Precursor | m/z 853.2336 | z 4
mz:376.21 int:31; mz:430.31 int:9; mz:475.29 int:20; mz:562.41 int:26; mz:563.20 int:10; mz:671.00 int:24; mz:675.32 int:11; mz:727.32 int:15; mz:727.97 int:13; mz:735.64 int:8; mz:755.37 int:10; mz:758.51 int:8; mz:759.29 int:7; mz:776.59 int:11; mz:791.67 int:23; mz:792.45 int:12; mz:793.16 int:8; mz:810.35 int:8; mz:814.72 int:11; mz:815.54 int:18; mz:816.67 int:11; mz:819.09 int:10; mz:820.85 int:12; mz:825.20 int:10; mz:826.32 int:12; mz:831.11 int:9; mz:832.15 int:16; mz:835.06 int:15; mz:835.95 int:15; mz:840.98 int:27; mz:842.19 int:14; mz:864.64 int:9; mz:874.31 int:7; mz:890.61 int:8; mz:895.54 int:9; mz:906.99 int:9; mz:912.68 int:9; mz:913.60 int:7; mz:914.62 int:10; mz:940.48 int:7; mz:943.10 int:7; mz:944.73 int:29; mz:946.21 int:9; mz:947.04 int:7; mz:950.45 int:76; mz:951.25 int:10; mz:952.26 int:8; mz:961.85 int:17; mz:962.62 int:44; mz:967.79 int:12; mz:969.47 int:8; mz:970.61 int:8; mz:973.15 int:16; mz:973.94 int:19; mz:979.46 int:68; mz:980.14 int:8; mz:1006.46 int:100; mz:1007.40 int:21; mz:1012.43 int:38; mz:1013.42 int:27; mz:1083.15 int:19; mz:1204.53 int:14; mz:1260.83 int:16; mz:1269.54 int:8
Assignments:
y1: 376.21
y2: 475.29
y3: 562.41
y4: 675.32
y6: 890.61
y14^2: 914.62
y15^2: 979.46
b2: 430.31
b10: 1269.54
b16^2: 961.85
b18^2: 1083.15
b21^2: 1260.83
Candidate peptides:
1) (+229.16)-SIPDTVGELQAIELNLNQNQISQLSVK(+229.16)	strong, 90%
Mods: a TMT 6/10/11-plex tag on the N-terminus and a TMT 6/10/11-plex tag on K27 | Chemical formula: C143[13C]8H255N37[15N]2O49 | Monoisotopic mass: 3408.8870 Da | Mass error: +5.4 ppm | Matched intensity: 22% | Backbone bonds with an ion: 11 of 26 | Protein: Leucine-rich repeat-containing protein 57 (Lrrc57, Q9D1G5) | Residues: 145-171 | Residues whose order the peaks leave open: S1-I2, P3-Q10, A11-I12, L14-L16, N17-Q18, N19-I21, S22-Q23

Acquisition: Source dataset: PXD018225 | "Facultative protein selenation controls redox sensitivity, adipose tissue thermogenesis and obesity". Organism(s): Mus musculus. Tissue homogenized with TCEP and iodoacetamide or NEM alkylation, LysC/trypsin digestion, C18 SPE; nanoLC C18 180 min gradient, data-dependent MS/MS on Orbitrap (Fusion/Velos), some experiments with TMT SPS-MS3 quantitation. The digest was prepared with trypsin. Instrument = LTQ Orbitrap Velos; fragmentation = CID. Expect fragment mass errors of up to 0.5 m/z.